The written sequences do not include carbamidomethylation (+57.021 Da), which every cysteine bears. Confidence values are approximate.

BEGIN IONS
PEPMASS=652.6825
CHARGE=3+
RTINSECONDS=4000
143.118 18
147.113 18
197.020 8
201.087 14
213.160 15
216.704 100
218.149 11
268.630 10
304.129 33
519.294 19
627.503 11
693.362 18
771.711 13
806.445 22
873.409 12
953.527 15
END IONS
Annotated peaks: 147.113 [y1 +K], 218.149 [y2 +A], 519.294 [y5 +PGF], 693.362 [b7], 806.445 [b8 +L], 953.527 [b9 +F], 873.409 [y8-17], 143.118 [a2]
Proposed sequence: AVHNTAVLFLQNEPGFAK - 90%
Mods: none | Elemental formula: C90H138N24O25 | Monoisotopic mass: 1955.0265 Da | Mass error: -0.4 ppm | Intensity explained: 39% | Bonds covered: 6 of 17 | Protein match: mRNA (2'-O-methyladenosine-N(6)-)-methyltransferase (PCIF1, F1MJ19) | Residues the ladder does not order: A1-V7, L10-E13, P14-F16

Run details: The sample was prepared from Bos taurus. Recorded for this sample: material: anterior pituitary; time: 21 weeks of age. The proteins were cleaved with trypsin. MS/MS on Q Exactive HF, fragmentation by HCD.